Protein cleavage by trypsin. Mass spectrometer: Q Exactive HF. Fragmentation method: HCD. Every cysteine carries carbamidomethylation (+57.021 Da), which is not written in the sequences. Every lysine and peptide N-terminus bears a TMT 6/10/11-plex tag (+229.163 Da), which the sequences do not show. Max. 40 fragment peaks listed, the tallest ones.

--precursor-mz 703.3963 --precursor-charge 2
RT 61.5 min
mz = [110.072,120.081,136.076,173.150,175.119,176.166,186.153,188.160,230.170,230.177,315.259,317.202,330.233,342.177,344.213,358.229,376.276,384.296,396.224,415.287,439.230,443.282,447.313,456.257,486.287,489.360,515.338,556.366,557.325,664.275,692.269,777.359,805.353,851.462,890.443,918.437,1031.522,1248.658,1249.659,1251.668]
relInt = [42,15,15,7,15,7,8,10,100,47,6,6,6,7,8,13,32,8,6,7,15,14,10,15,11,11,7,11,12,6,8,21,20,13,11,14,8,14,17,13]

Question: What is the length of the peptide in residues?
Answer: Residues: 10.

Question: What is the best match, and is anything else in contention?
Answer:
- QQAFFVPPSR (prob. 0.99)

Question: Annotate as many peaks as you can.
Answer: cleaved tag at 230.170; y1 at 175.119; F immonium at 120.081; y4-NH3 at 439.230; y4 at 456.257; b5 at 851.462; b1 at 358.229; b3 at 557.325; b2 at 486.287; y9-NH3 at 1031.522; y3-NH3 at 342.177; a1 at 330.233

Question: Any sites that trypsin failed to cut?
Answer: None were missed.

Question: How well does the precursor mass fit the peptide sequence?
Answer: The m/z should be 703.3931 in theory, so the error is +4.5 ppm.

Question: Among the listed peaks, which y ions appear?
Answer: y1 and y4.

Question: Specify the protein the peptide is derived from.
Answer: NAD-capped RNA hydrolase NUDT12 (NUDT12, Q9BQG2), residues 436 to 445.